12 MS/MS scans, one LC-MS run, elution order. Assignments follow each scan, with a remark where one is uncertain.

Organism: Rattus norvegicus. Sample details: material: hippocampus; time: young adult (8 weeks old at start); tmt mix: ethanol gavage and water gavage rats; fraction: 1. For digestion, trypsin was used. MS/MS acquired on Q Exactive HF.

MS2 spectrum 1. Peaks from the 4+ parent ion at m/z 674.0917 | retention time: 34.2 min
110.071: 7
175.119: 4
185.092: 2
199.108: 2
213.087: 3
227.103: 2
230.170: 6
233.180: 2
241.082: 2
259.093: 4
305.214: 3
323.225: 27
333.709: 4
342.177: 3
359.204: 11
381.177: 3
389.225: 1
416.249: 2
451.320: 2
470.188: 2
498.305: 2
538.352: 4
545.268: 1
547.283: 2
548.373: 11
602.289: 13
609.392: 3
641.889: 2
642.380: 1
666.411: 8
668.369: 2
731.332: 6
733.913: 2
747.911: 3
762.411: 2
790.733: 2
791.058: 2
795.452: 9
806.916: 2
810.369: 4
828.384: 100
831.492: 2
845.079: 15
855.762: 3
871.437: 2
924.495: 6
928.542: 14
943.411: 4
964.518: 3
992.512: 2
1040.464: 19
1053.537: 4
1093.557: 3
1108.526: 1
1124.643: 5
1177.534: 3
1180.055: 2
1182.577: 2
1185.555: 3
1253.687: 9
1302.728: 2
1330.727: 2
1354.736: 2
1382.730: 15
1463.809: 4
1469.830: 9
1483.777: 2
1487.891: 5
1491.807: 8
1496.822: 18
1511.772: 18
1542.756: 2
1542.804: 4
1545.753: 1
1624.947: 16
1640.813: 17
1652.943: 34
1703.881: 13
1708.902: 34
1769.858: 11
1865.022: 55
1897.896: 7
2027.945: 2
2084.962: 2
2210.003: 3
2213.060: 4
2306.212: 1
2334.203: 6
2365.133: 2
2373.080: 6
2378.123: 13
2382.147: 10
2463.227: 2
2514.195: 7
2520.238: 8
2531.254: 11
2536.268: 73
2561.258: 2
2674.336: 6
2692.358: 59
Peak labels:
1511.772	b7
1640.813	b8
1382.730	b6
1769.858	b9
1253.687	b5
795.452	y5
666.411	y4
924.495	y6
1124.643	b4
333.709	y4++
538.352	y2
1053.537	y7
609.392	y3
305.214	tag ion
451.320	y1
1483.777	a7
1354.736	a6
2084.962	b12
2027.945	b11
498.305	b3++
1182.577	y8
389.225	y5-H2O++
Interpretation: (+304.21)-K(+304.21)EEEEEEEEEEGASK(+304.21) (90%)

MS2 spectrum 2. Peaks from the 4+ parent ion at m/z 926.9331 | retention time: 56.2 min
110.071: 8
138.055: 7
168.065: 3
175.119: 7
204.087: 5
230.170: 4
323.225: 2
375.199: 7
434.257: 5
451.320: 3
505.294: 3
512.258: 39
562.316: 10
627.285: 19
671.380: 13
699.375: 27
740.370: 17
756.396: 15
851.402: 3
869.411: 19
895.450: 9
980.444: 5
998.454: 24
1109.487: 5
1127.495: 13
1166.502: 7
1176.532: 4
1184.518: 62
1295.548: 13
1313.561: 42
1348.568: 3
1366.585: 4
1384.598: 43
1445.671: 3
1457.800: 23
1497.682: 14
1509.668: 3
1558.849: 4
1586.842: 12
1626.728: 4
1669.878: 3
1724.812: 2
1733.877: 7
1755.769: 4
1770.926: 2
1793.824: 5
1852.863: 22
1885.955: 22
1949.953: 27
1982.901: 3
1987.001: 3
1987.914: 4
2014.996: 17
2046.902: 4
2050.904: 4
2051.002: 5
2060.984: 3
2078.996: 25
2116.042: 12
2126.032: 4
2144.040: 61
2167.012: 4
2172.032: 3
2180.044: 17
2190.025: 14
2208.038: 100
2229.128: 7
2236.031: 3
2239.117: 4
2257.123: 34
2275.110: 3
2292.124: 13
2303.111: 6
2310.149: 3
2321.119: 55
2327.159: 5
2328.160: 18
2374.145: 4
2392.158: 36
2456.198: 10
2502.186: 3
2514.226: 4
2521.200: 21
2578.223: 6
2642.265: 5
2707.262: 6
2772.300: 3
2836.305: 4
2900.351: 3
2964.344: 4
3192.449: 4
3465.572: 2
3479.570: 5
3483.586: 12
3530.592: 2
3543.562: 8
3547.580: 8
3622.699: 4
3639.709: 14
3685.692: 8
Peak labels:
2208.038	b15
1184.518	y10
2144.040	b15-CH4SO
2321.119	b16
1384.598	y12
1313.561	y11
512.258	y4
2392.158	b17
2257.123	b16-CH4SO
699.375	b4
1949.953	b13
2078.996	b14
998.454	y8
1457.800	b9
1885.955	b13-CH4SO
1852.863	precursor++
2521.200	b18
869.411	y7
627.285	y5
2328.160	b17-CH4SO
2180.044	a15
740.370	y6
2014.996	b14-CH4SO
756.396	b5
2190.025	b15-H2O
1497.682	y13
1295.548	y11-H2O
671.380	a4
1127.495	y9
1586.842	b10
562.316	b3
110.071	H immonium
375.199	y3
1166.502	y10-H2O
1733.877	b11
175.119	y1
2707.262	b20
2578.223	b19
2303.111	b16-H2O
980.444	y8-H2O
434.257	b1
2051.002	a14
1109.487	y9-H2O
1558.849	a10
1755.769	y15
2836.305	b21
1626.728	y14
1366.585	y12-H2O
2374.145	b17-H2O
2514.226	b19-CH4SO
1669.878	b11-CH4SO
2060.984	b14-H2O
2772.300	b21-CH4SO
505.294	b2
851.402	y7-H2O
3530.592	b27
1770.926	b12-CH4SO
Interpretation: (+304.21)-EAGHGPGK(+304.21)DEM(+15.99)TDEELAEGEEEIDHAER (99%)

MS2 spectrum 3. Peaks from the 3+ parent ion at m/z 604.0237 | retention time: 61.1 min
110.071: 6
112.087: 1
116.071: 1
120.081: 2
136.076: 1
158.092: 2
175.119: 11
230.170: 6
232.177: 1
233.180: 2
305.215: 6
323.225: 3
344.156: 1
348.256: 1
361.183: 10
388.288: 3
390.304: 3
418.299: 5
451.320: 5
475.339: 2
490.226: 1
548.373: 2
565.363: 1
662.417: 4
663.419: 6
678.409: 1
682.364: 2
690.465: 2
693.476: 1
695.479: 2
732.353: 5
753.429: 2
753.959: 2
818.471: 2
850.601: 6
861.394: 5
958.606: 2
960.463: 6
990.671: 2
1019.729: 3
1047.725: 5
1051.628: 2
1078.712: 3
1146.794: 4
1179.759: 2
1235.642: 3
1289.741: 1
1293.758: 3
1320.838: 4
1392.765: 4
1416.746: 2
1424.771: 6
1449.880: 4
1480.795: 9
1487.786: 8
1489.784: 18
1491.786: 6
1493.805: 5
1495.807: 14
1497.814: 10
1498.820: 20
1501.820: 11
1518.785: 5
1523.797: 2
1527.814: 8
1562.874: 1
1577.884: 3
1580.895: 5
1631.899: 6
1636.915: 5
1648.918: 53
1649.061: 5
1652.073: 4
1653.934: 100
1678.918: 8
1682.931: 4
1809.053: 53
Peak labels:
175.119	y1
361.183	y3
305.215	tag ion
850.601	b2
960.463	y8
418.299	b1
732.353	y6
861.394	y7
1320.838	b6
1449.880	b7
1392.765	y9
1078.712	b4
390.304	a1
158.092	y1-NH3
753.959	b8++
475.339	b3++
818.471	b9++
112.087	R-NH3 immonium
490.226	y4
344.156	y3-NH3
Interpretation: (+304.21)-LK(+304.21)VEELEGER (90%)

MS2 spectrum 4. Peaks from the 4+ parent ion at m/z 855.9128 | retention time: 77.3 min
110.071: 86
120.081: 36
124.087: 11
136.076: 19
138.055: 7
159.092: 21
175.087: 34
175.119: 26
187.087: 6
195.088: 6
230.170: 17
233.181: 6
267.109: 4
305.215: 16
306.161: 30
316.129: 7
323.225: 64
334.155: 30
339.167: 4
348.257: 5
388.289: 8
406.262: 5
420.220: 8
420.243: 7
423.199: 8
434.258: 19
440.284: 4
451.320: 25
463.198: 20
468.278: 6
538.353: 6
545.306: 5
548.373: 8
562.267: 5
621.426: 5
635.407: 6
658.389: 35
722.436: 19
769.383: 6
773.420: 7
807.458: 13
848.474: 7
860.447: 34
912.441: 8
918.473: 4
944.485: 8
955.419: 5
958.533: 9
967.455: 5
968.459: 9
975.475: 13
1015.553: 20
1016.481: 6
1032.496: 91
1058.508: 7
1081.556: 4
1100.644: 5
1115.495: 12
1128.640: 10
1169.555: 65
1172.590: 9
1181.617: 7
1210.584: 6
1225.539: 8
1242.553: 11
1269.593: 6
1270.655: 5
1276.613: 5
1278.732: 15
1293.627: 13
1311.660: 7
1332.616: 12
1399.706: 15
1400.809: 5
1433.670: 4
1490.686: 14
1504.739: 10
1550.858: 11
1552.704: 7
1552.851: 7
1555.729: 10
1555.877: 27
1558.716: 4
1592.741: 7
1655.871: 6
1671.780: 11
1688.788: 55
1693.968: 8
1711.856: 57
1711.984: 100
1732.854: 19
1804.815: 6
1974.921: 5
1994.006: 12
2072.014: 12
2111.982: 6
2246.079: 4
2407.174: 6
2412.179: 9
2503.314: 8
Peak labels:
1032.496	y9
110.071	H immonium
1169.555	y10
1688.788	y15
120.081	F immonium
658.389	y5
860.447	y7
175.119	y1
159.092	W immonium
1732.854	b12
136.076	Y immonium
305.215	tag ion
1490.686	y13
975.475	y8
1332.616	y11
1504.739	b10
423.199	int HGID
773.420	y6
1181.617	b7
545.306	y4
1433.670	y12
Interpretation: (+304.21)-FWEVISDEHGIDPTGTYHGDSDLQLER (99%)

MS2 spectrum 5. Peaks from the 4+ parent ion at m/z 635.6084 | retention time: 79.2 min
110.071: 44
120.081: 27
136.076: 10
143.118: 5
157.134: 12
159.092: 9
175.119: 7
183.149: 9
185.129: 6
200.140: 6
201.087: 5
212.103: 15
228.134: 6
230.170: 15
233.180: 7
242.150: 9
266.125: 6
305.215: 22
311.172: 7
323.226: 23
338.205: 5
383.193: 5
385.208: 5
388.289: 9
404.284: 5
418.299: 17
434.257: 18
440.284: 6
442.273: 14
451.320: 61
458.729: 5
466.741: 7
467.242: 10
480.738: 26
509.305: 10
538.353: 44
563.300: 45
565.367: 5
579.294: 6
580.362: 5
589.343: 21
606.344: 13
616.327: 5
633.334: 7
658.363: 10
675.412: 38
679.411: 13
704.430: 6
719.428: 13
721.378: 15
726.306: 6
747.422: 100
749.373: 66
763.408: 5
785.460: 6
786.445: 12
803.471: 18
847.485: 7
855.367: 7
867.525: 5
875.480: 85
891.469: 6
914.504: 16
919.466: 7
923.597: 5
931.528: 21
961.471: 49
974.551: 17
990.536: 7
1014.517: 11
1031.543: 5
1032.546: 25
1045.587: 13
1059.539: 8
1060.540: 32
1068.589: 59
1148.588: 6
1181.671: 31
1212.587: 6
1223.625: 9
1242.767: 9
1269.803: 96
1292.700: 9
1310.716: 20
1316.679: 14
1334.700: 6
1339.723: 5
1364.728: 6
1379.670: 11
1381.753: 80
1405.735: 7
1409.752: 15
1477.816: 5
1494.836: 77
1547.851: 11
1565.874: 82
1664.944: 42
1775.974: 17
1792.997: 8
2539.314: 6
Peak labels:
747.422	b4
875.480	b5
1565.874	y11
1381.753	y9
1494.836	y10
451.320	y1
1068.589	y6
563.300	b2
110.071	H immonium
538.353	y2
1664.944	y12
675.412	y3
1181.671	y7
305.215	tag ion
931.528	y5
1310.716	y8
434.257	b1
803.471	y4
1775.974	y13-NH3
974.551	b6
914.504	y5-NH3
606.344	a3
719.428	a4
1045.587	b7
157.134	int AI-CO
786.445	y4-NH3
1547.851	y11-H2O
1292.700	y8-H2O
242.150	int IQ
1792.997	y13
847.485	a5
200.140	int QV-CO
266.125	int HQ
785.460	y4-H2O
228.134	int QV
1364.728	y9-NH3
185.129	int AI
338.205	y3++
201.087	int EA
1477.816	y10-NH3
616.327	b3-H2O
385.208	int AIAE
Interpretation: (+304.21)-EEAIQVAIAELHQQHSK(+304.21) (99%)

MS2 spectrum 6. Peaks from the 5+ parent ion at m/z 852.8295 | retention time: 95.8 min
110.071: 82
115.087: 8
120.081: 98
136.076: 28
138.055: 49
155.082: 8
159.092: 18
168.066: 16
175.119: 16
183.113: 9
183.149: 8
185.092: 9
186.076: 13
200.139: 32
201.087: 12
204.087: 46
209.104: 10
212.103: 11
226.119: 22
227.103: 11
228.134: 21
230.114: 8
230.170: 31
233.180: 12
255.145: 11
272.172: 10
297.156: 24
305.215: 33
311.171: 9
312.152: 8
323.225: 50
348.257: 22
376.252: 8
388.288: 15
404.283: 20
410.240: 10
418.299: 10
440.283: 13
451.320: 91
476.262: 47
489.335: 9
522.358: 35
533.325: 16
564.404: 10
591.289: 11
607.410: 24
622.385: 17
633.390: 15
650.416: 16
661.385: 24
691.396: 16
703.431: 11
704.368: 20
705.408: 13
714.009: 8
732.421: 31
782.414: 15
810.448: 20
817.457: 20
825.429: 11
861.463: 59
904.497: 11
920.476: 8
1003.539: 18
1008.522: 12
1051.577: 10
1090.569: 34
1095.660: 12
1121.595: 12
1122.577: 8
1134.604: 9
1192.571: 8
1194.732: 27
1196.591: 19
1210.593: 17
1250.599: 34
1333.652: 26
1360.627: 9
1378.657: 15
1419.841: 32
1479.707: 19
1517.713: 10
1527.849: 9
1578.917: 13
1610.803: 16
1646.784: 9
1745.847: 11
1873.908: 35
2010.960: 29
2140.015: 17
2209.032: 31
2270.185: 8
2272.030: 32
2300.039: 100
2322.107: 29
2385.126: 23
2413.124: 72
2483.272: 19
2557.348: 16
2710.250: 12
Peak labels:
2300.039	b17
120.081	F immonium
451.320	y1
110.071	H immonium
2413.124	b18
522.358	y2
1873.908	b14
305.215	tag ion
2010.960	b15
1333.652	b9
297.156	int PQA
2385.126	a18
348.257	a1
810.448	y4
1196.591	b8
2140.015	b16
650.416	y3
633.390	y3-NH3
703.431	b4
1745.847	b13
410.240	int IPQA
1646.784	b12
489.335	b2
714.009	b16+++
376.252	b1
920.476	b6
Interpretation: (+304.21)-AIVDC(+57.02)GFEHPSEVQHEC(+57.02)IPQAILGMDVLC(+57.02)QAK(+304.21) (99%)

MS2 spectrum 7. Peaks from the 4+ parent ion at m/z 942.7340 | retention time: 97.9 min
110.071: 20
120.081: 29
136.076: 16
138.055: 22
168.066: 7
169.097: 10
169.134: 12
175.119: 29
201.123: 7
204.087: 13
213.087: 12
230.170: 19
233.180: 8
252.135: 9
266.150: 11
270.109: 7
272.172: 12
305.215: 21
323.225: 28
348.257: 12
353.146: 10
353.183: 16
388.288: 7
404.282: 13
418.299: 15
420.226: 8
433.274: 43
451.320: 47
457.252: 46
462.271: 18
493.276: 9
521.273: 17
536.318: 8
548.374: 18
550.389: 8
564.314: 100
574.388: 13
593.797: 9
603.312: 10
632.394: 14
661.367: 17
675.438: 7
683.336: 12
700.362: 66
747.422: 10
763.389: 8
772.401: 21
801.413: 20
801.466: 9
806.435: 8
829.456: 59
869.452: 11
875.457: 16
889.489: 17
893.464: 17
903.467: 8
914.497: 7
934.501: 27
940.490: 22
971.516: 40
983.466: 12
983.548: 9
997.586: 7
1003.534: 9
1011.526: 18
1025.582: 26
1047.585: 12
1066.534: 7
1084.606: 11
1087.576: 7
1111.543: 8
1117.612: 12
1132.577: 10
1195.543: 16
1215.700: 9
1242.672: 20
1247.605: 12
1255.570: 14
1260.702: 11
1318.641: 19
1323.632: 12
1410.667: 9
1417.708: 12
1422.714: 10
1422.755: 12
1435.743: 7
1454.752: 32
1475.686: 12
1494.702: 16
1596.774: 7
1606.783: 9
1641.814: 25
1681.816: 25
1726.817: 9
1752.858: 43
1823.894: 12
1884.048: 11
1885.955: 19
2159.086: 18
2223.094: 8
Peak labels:
564.314	b3
700.362	y6
829.456	b6
433.274	b2
971.516	y9
1454.752	y14
175.119	y1
1025.582	b8
305.215	tag ion
1242.672	y12
801.413	y7
462.271	int PPAPV
2159.086	y22-CH4SO
661.367	b4
521.273	int PPGTPA
353.183	int PPGT
683.336	y6-NH3
1084.606	y10
266.150	int PPA
603.312	y5
252.135	int PPG
801.466	a6
536.318	a3
2223.094	y22
420.226	int PAPPG
997.586	a8
914.497	y8
270.109	int PDG
Interpretation: (+304.21)-GAMPPAPVPPGTPAPPGPAAMM(+15.99)PDGTLGLTPPTTER (45%); else (+304.21)-GAMPPAPVPPGTPAPPGPAAM(+15.99)MPDGTLGLTPPTTER (40%)
The peaks do not settle the modification site.

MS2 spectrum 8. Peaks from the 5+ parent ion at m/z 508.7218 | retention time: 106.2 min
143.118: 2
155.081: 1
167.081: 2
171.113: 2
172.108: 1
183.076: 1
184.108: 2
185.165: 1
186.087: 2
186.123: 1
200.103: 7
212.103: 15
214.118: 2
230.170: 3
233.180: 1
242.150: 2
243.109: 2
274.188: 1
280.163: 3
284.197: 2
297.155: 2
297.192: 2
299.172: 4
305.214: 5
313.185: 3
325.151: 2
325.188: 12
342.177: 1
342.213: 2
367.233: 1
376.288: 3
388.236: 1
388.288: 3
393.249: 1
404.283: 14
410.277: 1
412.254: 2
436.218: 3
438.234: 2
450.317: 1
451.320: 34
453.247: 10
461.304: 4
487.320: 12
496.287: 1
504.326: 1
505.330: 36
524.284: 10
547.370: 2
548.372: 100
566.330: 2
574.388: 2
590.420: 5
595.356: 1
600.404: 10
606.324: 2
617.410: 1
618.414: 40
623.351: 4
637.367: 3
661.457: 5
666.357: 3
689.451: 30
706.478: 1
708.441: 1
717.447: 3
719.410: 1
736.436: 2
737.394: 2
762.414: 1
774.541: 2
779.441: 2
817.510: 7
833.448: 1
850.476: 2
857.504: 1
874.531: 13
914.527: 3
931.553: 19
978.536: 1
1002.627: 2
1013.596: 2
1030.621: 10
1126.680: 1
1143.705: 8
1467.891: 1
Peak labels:
548.372	y2
618.414	b3
505.330	b2
451.320	y1
689.451	b4
931.553	b7
212.103	int PN
404.283	b1
874.531	b6
487.320	b2-H2O
325.188	int LPN
1030.621	b8
524.284	int PNIQA
600.404	b3-H2O
453.247	int PNIQ
1143.705	b9
200.103	int AQ
817.510	b5
305.214	tag ion
590.420	a3
661.457	y3
623.351	int PNIQAV
299.172	int QAV
376.288	a1
914.527	b7-NH3
313.185	int IAQ
214.118	int GGV
242.150	int IQ
1002.627	a8
184.108	int PN-CO
186.087	int QG
412.254	int IQAV
284.197	int AVL
774.541	y4
171.113	int AV
143.118	int AV-CO
243.109	int QGG
1013.596	b8-NH3
172.108	int AQ-CO
857.504	b6-NH3
1126.680	b9-NH3
342.177	int QGGV
1467.891	b12
367.233	int GVLP
Interpretation: (+304.21)-VTIAQGGVLPNIQAVLLPK(+304.21) (99%)

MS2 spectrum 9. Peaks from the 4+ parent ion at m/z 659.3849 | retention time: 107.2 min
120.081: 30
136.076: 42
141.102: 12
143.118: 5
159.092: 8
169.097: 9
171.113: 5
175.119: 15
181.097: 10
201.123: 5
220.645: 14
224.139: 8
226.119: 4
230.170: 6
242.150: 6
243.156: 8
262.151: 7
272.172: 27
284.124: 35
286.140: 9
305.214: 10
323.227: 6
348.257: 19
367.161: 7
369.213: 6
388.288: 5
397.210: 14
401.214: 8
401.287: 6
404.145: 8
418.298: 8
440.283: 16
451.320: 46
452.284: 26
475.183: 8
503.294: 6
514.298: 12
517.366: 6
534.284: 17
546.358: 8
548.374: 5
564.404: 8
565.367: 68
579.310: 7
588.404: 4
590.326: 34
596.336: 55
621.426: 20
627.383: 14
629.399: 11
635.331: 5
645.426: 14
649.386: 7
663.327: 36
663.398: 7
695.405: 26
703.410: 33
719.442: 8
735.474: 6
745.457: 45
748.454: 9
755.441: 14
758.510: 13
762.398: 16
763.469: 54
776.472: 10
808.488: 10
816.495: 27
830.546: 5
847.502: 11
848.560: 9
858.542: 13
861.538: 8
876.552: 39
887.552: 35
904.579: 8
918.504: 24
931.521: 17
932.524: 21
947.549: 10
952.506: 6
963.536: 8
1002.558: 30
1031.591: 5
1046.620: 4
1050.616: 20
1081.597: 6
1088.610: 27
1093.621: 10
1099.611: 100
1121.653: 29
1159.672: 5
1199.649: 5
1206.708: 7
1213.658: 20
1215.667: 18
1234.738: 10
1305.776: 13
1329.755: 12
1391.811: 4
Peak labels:
596.336	b2
136.076	Y immonium
1088.610	y9
272.172	y2
695.405	b3
918.504	y7
440.283	a1
175.119	y1
755.441	y6
627.383	y5
1305.776	b9
514.298	y4
1329.755	y11
1093.621	b7
305.214	tag ion
808.488	b4
286.140	int LDG
401.214	y3
1206.708	b8
579.310	b2-NH3
1031.591	y8
1199.649	y10-NH3
Interpretation: (+304.21)-YQVLLDGLVLQGLYQLLEPR (99%)

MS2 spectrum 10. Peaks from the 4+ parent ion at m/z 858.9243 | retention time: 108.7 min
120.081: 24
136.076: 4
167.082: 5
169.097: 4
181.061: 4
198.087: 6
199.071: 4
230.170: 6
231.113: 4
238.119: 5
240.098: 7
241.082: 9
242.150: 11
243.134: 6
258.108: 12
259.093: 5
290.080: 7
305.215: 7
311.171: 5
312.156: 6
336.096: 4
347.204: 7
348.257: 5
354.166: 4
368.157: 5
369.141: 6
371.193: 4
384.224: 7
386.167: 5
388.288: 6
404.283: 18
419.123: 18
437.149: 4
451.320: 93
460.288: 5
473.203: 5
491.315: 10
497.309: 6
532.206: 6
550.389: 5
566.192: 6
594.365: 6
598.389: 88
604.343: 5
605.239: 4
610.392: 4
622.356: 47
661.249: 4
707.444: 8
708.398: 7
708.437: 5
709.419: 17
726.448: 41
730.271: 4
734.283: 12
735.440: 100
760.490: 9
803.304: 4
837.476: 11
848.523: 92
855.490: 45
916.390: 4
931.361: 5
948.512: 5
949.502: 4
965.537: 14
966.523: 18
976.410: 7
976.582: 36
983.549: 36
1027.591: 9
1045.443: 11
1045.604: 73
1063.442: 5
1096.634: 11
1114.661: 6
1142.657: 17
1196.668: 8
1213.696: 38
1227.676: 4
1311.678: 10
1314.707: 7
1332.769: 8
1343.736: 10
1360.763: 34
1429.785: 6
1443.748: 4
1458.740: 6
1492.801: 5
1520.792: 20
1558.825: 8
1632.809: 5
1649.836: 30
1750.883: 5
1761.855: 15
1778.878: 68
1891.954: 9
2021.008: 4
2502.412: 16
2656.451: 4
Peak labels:
735.440	b4
451.320	y1
848.523	b5
598.389	y2
1045.604	b7-H3PO4
1778.878	b13-H3PO4
622.356	b3
855.490	y4
726.448	y3
1213.696	b9-H3PO4
983.549	y5
976.582	b6
1360.763	b10-H3PO4
1649.836	b12-H3PO4
120.081	F immonium
1520.792	b11-H3PO4
404.283	b1
419.123	int C(+57.02)EE
966.523	y5-NH3
1142.657	b8-H3PO4
709.419	y3-NH3
965.537	y5-H2O
734.283	int PAFC(+57.02)EE
258.108	int QE
1096.634	y6
242.150	int LQ
837.476	y4-H2O
1311.678	b9
491.315	b2
241.082	int EE-H2O
1891.954	b14-H3PO4
707.444	a4
305.215	tag ion
1314.707	y8
290.080	int C(+57.02)E
240.098	int QE-H2O
594.365	a3
1458.740	b10
532.206	int C(+57.02)EEL
566.192	int FC(+57.02)EE
243.134	int EL
604.343	b3-H2O
708.437	y3-H2O
368.157	int QEQ-H2O
259.093	int EE
386.167	int QEQ
169.097	int PA
437.149	int FC(+57.02)E
336.096	int S(+79.97)PA
2021.008	b15-H3PO4
371.193	int IQE
1443.748	y9
605.239	int PAFC(+57.02)E
1227.676	y7
Interpretation: (+304.21)-VSMILQS(+79.97)PAFC(+57.02)EELESMIQEQFK(+304.21) (99%)

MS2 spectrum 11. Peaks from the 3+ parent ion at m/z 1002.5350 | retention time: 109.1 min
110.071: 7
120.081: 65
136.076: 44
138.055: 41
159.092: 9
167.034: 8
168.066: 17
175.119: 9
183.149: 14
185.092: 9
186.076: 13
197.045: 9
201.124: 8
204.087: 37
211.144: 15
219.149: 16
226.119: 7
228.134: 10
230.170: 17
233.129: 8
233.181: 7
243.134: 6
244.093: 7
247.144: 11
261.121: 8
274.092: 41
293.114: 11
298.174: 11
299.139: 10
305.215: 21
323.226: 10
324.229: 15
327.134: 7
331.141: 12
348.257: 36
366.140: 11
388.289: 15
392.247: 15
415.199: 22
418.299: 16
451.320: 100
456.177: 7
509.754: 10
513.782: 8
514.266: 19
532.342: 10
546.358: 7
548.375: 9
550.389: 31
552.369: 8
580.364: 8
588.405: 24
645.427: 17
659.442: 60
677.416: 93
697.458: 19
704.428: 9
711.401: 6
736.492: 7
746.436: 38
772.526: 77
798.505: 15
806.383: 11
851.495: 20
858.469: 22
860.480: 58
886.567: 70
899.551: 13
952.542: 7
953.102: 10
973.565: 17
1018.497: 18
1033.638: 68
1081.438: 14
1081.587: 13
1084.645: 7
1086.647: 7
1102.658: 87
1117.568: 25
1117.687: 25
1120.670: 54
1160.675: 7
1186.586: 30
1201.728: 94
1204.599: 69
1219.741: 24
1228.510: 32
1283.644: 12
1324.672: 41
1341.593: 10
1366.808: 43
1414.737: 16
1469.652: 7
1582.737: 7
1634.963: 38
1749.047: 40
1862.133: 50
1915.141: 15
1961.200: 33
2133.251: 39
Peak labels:
451.320	y1
1201.728	b9-H2O
677.416	y3
1102.658	b8-H2O
772.526	b5
886.567	b6
1033.638	b7
120.081	F immonium
659.442	b4
860.480	y5-H3PO4
1120.670	b8
136.076	Y immonium
1366.808	b10
746.436	y4-H3PO4
588.405	b3
1219.741	b9
305.215	tag ion
973.565	y6-H3PO4
418.299	b1
219.149	int VF-CO
247.144	int VF
293.114	int YE
228.134	int LN
299.139	int YY-CO
580.364	y2
1086.647	y7-H3PO4
456.177	int YYE
327.134	int YY
243.134	int EI
Interpretation: (+304.21)-LGLALNFSVFYYEILNS(+79.97)PEK(+304.21) (99%)

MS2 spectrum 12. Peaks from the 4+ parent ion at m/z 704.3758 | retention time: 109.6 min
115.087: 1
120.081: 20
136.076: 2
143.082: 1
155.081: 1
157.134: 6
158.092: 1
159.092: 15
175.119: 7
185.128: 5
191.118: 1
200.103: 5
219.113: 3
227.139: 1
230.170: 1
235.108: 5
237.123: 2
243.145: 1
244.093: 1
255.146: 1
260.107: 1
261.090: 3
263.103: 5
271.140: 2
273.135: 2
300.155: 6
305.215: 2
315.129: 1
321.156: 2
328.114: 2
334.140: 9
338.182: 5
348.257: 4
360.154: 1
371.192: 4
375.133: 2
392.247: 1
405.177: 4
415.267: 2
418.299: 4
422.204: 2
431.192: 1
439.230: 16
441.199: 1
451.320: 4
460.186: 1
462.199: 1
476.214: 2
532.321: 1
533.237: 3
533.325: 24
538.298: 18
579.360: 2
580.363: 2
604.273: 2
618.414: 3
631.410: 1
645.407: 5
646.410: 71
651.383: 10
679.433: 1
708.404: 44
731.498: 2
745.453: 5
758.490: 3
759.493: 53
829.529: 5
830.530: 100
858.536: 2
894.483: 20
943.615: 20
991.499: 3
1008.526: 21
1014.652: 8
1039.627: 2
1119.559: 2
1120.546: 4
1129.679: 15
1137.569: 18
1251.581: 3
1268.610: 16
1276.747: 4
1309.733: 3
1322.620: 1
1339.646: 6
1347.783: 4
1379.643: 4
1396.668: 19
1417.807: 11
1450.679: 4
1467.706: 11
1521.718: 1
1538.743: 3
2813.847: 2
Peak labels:
830.530	b5
646.410	b3
759.493	b4
708.404	y6
533.325	b2
1008.526	y8
943.615	b6
120.081	F immonium
894.483	y7
1396.668	y12
1137.569	y9
538.298	y4
1268.610	y10
439.230	y3
159.092	W immonium
1129.679	b8
1467.706	y13
651.383	y5
334.140	int ADF
1014.652	b7
175.119	y1
157.134	int IA-CO
300.155	int IAD
1339.646	y11
263.103	int DF
185.128	int IA
338.182	y2
200.103	int AAG
235.108	int DF-CO
1379.643	y12-NH3
1276.747	b9
1120.546	y9-NH3
405.177	int ADFA
1347.783	b10
371.192	int AIAD
1450.679	y13-NH3
418.299	b1
991.499	y8-NH3
1538.743	y14
618.414	a3
261.090	int ME
219.113	int FA
1251.581	y10-NH3
321.156	y2-NH3
375.133	int MEN
731.498	a4
1119.559	y9-H2O
305.215	tag ion
422.204	y3-NH3
136.076	Y immonium
271.140	int AAGA
191.118	int FA-CO
244.093	int EN
260.107	int GAM
1521.718	y14-NH3
115.087	int AA-CO
143.082	int AA
158.092	y1-NH3
1322.620	y11-NH3
Interpretation: (+304.21)-IDLIAIADFAAGAMENWGLVTYR (99%)